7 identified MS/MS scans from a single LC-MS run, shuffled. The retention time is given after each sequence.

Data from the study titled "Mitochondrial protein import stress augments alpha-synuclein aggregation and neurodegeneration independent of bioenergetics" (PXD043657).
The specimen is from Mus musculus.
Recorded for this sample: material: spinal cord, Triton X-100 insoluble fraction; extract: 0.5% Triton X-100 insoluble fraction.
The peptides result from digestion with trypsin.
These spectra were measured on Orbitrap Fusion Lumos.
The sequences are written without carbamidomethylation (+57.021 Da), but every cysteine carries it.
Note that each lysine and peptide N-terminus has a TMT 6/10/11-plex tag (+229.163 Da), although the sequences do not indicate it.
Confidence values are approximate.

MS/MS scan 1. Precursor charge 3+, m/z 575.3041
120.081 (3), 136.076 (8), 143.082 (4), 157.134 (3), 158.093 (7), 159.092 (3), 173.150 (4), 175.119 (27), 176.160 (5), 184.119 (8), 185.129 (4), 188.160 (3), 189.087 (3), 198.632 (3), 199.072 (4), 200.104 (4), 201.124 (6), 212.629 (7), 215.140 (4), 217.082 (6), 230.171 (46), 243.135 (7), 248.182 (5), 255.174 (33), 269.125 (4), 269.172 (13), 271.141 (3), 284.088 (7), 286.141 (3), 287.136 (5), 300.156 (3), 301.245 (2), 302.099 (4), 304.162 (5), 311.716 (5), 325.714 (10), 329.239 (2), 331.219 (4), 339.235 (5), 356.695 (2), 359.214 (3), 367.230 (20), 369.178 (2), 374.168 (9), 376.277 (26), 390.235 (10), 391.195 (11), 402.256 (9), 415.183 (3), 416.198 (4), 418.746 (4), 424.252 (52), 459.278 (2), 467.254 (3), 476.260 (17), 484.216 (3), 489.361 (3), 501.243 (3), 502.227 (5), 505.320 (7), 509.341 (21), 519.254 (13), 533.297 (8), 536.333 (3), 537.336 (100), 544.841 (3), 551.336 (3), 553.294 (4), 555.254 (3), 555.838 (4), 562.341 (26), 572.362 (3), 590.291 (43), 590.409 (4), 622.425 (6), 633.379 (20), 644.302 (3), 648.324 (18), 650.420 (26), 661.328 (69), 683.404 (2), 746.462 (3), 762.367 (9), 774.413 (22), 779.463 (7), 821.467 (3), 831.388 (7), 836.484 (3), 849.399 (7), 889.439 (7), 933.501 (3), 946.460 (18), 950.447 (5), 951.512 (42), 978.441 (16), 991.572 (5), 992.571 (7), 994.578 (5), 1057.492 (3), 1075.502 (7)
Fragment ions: y1+ +K (376.277); y2+ +E (505.320); y3+ +G (562.341); y4+ +A (633.379); y5+ +I (746.462); b1+ +T (331.219); b2+ +A (402.256); b3+ +M (533.297); b4+ +D (648.324); b5+ +N (762.367); b6+ +S (849.399); b7+ +E (978.441); b6-H2O+ (831.388); a7+ (950.447); whole tag (230.171)
Leading candidate: TAMDNSEIAGEK (0.99)
Probably co-isolated: HGLLEGDIAAQSER [z=3] - y1+ (175.119); y2+ (304.162); y3+ (391.195); b2+ (424.252); y4+ (519.254); b3+ (537.336); y5+ (590.291); b4+ (650.420); y6+ (661.328); y7+ (774.413); b5+ (779.463); b6+ (836.484); y8+ (889.439); y9+ (946.460); b7+ (951.512); y10+ (1075.502)
Eluted at 63.3 min

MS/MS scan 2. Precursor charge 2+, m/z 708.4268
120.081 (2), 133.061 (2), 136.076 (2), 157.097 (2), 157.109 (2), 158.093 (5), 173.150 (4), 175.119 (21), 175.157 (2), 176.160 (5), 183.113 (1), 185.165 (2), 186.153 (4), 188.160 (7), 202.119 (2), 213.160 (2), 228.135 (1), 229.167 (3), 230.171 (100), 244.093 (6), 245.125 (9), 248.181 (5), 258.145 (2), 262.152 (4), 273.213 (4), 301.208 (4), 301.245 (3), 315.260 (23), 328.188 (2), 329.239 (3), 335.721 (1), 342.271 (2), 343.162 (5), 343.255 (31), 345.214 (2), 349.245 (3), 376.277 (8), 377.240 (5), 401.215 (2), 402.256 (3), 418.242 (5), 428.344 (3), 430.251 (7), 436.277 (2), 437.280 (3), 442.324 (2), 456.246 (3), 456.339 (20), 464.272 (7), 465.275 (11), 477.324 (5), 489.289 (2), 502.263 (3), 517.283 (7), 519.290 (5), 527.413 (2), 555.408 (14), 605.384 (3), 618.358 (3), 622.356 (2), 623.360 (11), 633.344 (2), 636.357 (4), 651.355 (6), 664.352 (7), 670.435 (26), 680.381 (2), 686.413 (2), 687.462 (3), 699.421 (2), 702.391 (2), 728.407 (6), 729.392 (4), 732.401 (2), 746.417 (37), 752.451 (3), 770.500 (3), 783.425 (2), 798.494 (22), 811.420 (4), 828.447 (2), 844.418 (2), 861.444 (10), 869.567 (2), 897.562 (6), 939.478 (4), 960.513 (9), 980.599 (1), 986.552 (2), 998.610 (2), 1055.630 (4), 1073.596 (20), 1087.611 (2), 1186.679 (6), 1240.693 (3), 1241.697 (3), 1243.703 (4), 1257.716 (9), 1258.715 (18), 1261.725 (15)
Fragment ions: y1+ +R (175.119); y2+ +S (262.152); y4+ +GV (418.242); y5+ +T (519.290); y6+ +V (618.358); y7+ +Q (746.417); y8+ +D (861.444); y9+ +V (960.513); y10+ +L (1073.596); b1+ +I (343.255); b2+ +L (456.339); b3+ +V (555.408); b4+ +D (670.435); b5+ +Q (798.494); b6+ +V (897.562); b7+ +T (998.610); b8+ +G (1055.630); y1-H2O+ (157.109); y1-NH3+ (158.093); y2-NH3+ (245.125); y4-NH3+ (401.215); y5-NH3+ (502.263); y7-H2O+ (728.407); y7-NH3+ (729.392); y8-NH3+ (844.418); b7-H2O+ (980.599); a1+ (315.260); a2+ (428.344); a3+ (527.413); a5+ (770.500); a6+ (869.567); precursor-H2O++ (699.421); int(GV) (157.097); int(LV-CO) (185.165); int(LV) (213.160); int(QV) (228.135); int(DQ) (244.093); int(VTG) (258.145); int(LVD) (328.188); int(VDQ) (343.162); int(LVDQ) (456.246); whole tag (230.171)
Leading candidate: ILVDQVTGVSR (0.99)
Eluted at 86.0 min

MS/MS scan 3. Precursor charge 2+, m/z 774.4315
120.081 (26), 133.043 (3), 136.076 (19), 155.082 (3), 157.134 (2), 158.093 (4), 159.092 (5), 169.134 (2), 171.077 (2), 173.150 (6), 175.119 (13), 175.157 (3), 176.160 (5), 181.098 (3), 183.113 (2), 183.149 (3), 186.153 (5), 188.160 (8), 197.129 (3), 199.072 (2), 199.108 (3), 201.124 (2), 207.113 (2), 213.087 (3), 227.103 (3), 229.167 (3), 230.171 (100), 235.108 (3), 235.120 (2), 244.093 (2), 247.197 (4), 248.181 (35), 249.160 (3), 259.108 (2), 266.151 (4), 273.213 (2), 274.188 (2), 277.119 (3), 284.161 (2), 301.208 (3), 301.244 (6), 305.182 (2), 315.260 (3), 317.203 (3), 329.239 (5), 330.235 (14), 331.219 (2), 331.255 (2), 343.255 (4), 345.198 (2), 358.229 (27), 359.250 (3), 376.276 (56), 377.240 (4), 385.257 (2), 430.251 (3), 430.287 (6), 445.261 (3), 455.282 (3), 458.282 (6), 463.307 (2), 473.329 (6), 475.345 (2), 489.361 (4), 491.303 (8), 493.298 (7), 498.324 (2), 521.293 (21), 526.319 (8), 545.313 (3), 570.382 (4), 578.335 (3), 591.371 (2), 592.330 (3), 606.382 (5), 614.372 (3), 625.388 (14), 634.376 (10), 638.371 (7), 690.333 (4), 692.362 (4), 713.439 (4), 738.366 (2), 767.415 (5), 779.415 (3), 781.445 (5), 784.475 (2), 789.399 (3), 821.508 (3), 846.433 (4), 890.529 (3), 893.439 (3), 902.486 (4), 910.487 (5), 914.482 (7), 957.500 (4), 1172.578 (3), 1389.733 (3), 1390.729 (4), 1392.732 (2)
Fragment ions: y1+ +K (376.276); y2+ +D (491.303); y3+ +F (638.371); y4+ +E (767.415); y5+ +F (914.482); b1+ +Q (358.229); b2+ +Y (521.293); b3+ +I (634.376); b4+ +F (781.445); b5+ +E (910.487); b7+ +FD (1172.578); y1-NH3+ (359.250); a1+ (330.235); a2+ (493.298); a3+ (606.382); immonium F (120.081); immonium Y (136.076); whole tag (230.171)
Leading candidate: QYIFEFDK (0.99)
Eluted at 104.0 min

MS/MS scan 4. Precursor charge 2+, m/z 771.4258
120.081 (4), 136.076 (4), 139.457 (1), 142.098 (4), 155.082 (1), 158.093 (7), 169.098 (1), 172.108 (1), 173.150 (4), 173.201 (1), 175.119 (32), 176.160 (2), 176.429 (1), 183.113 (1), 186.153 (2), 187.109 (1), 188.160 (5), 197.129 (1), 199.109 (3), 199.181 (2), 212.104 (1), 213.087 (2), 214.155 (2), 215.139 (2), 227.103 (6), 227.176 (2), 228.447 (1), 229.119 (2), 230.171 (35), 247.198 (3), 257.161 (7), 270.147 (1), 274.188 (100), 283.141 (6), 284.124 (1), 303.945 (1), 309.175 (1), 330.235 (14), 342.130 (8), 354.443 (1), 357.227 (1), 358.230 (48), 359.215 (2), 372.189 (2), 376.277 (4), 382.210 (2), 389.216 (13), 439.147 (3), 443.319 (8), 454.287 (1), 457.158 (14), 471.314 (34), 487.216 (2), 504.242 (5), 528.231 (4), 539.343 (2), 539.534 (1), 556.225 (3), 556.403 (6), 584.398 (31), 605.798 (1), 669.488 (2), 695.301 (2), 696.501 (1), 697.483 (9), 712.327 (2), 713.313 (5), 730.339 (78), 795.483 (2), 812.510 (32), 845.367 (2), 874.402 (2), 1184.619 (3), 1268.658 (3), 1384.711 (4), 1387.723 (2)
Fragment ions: y1+ +R (175.119); y2+ +V (274.188); y3+ +D (389.216); y4+ +D (504.242); y6+ +PE (730.339); y7+ +D (845.367); y10+ +LLI (1184.619); b1+ +Q (358.230); b2+ +L (471.314); b3+ +L (584.398); b4+ +I (697.483); b5+ +D (812.510); b9+ (1268.658); y1-NH3+ (158.093); y2-NH3+ (257.161); y3-NH3+ (372.189); y4-NH3+ (487.216); y6-H2O+ (712.327); y6-NH3+ (713.313); b2-NH3+ (454.287); b5-NH3+ (795.483); a1+ (330.235); a2+ (443.319); a3+ (556.403); a4+ (669.488); int(PE-CO) (199.109); int(LL-CO) (199.181); int(DP) (213.087); int(PE) (227.103); int(LL) (227.176); int(ID) (229.119); int(DPE) (342.130); int(DPED) (457.158); int(PEDDV) (556.225); whole tag (230.171)
Leading candidate: QLLIDPEDDVR (0.99)
Eluted at 93.1 min

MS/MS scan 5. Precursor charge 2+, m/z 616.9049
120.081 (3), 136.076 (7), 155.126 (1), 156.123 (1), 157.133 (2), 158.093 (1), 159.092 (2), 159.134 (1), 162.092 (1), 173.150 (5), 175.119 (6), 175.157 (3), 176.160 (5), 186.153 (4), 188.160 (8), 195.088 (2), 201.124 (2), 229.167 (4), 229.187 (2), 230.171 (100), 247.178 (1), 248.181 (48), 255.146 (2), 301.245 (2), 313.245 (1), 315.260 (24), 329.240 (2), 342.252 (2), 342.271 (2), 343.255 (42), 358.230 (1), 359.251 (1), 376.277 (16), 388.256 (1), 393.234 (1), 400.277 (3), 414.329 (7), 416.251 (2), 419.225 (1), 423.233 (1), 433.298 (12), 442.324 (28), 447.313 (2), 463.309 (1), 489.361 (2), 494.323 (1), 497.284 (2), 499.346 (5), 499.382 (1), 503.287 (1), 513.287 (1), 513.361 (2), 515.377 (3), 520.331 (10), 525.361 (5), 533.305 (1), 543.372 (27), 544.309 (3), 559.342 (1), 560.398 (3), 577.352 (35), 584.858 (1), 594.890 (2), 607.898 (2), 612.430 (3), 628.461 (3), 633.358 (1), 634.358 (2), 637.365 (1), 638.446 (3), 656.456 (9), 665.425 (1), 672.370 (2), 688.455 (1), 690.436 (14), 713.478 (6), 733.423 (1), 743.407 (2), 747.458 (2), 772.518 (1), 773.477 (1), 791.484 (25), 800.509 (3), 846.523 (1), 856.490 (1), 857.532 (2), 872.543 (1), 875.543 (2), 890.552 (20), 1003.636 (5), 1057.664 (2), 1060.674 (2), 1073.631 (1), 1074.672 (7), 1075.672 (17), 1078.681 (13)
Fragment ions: y1+ +K (376.277); y2+ +G (433.298); y3+ +S (520.331); y4+ +G (577.352); y5+ +I (690.436); y6+ +T (791.484); y7+ +V (890.552); b1+ +L (343.255); b2+ +V (442.324); b3+ +T (543.372); b4+ +I (656.456); b5+ +G (713.478); b6+ +S (800.509); b7+ +G (857.532); y1-NH3+ (359.251); y4-H2O+ (559.342); y6-H2O+ (773.477); y7-H2O+ (872.543); b3-H2O+ (525.361); b4-H2O+ (638.446); a1+ (315.260); a2+ (414.329); a3+ (515.377); a4+ (628.461); a6+ (772.518); precursor-H2O++ (607.898); int(VT) (201.124); whole tag (230.171)
Leading candidate: LVTIGSGK (0.99)
Eluted at 70.6 min

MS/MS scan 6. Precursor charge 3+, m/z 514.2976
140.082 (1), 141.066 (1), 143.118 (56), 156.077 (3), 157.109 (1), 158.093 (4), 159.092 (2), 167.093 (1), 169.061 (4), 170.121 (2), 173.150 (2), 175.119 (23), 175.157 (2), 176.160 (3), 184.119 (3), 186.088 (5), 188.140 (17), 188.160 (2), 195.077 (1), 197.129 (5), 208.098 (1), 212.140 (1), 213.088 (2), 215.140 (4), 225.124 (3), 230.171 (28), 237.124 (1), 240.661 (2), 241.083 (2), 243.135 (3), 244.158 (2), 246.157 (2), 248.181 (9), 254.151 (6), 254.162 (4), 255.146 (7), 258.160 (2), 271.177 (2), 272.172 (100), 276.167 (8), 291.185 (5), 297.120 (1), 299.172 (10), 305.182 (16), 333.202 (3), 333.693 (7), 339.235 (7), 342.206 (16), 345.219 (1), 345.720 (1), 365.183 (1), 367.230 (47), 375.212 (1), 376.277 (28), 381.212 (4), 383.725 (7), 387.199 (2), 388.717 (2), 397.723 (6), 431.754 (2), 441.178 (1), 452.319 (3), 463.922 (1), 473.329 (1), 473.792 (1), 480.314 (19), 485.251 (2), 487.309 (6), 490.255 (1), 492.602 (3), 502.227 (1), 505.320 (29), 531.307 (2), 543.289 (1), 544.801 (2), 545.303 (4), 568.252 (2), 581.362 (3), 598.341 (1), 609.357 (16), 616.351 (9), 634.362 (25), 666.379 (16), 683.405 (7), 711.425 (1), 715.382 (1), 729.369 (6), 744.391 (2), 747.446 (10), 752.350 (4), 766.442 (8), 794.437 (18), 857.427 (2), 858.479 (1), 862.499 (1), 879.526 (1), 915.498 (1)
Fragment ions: y1+ +K (376.277); y2+ +E (505.320); y3+ +E (634.362); y4+ +L (747.446); b1+ +H (367.230); b1++ (184.119); b2+ +L (480.314); b2++ (240.661); b3+ +E (609.357); b3++ (305.182); b4+ +G (666.379); b4++ (333.693); b5+ +Q (794.437); b5++ (397.723); y2-H2O+ (487.309); y2-H2O++ (244.158); y3-H2O+ (616.351); y5-NH3+ (858.479); y6-NH3+ (915.498); b5-H2O++ (388.717); a1+ (339.235); a2+ (452.319); a3+ (581.362); a5+ (766.442); int(GQL) (299.172); whole tag (230.171)
Leading candidate: HLEGQLEEK (0.99)
Eluted at 53.0 min

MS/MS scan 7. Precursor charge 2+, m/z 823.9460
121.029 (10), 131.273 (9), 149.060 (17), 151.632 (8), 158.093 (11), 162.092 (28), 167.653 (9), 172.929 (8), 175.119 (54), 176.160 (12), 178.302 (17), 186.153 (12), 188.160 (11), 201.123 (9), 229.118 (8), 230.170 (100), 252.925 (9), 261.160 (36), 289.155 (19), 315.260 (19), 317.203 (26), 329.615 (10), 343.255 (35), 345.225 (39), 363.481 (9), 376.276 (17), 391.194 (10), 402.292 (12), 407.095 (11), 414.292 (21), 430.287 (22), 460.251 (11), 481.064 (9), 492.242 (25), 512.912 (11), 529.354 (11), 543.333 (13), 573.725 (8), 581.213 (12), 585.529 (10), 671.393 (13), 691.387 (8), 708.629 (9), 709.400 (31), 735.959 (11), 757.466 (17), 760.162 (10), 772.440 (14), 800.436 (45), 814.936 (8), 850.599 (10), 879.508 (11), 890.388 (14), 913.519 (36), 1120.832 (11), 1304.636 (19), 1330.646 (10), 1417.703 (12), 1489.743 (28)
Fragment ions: y1+ +R (175.119); y3+ +SE (391.194); y4+ +T (492.242); y11+ (1304.636); b1+ +L (343.255); b2+ +A (414.292); b3+ +E (543.333); b4+ +Q (671.393); b5+ +E (800.436); b6+ +L (913.519); y1-NH3+ (158.093); a1+ (315.260); a5+ (772.440); precursor-H2O++ (814.936); whole tag (230.170)
Leading candidate: LAEQELIETSER (0.99)
Probably co-isolated: SLVIDEGEDDLGR [z=2] - y3+ (345.225); b2+ (430.287); y4+ (460.251); b3+ (529.354); b5+ (757.466); y8+ (890.388); y12+ (1330.646)
Eluted at 86.7 min